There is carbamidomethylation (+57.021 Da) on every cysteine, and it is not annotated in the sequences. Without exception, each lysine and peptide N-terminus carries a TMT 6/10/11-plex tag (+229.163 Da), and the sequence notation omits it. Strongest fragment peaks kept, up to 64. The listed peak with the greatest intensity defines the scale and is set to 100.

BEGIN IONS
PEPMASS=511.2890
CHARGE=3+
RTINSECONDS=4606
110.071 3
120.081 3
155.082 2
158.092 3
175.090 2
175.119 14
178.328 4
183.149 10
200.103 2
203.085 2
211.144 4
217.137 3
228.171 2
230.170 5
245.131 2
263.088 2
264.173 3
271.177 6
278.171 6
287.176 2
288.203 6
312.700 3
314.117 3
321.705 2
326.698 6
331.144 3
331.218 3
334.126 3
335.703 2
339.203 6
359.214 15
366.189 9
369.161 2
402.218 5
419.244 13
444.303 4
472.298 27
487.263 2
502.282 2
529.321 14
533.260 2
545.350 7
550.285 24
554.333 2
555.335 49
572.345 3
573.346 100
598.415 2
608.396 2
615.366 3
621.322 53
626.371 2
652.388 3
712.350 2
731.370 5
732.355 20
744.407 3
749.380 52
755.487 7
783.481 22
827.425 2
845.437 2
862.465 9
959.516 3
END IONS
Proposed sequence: ELTPLQAMMLR
Chance of being right: 99%
Molecular formula: C64[13C]4H119N16[15N]O18S2; Theoretical neutral mass: 1530.8465 Da; Precursor error: -0.9 ppm; Matched intensity: 84%; Cleavages seen: 10 of 10; Protein: WW domain-binding protein 11 (WBP11, Q9Y2W2); Position in protein: 326-336; Species: Homo sapiens; Stretches of unproven order: none
Identified fragments: 158.092 (y1-NH3), 175.090 (int(AM-CO)), 175.119 (y1), 183.149 (int(PL-CO)), 200.103 (int(QA)), 203.085 (int(AM)), 211.144 (int(PL)), 217.137 (int(ML-CO)), 230.170 (tag ion), 245.131 (int(ML)), 263.088 (int(MM)), 271.177 (y2-NH3), 288.203 (y2), 331.144 (int(QAM)), 331.218 (a1), 334.126 (int(AMM)), 339.203 (int(PLQ)), 359.214 (b1), 402.218 (y3-NH3), 419.244 (y3), 444.303 (a2), 472.298 (b2), 533.260 (y4-NH3), 545.350 (a3), 550.285 (y4), 555.335 (b3-H2O), 573.346 (b3), 621.322 (y5), 652.388 (b4-H2O), 732.355 (y6-NH3), 749.380 (y6), 755.487 (a5), 783.481 (b5), 845.437 (y7-NH3), 862.465 (y7), 959.516 (y8)

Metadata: The material is from Homo sapiens. Digestion of the proteins employed trypsin. Instrument: Orbitrap Fusion Lumos, HCD.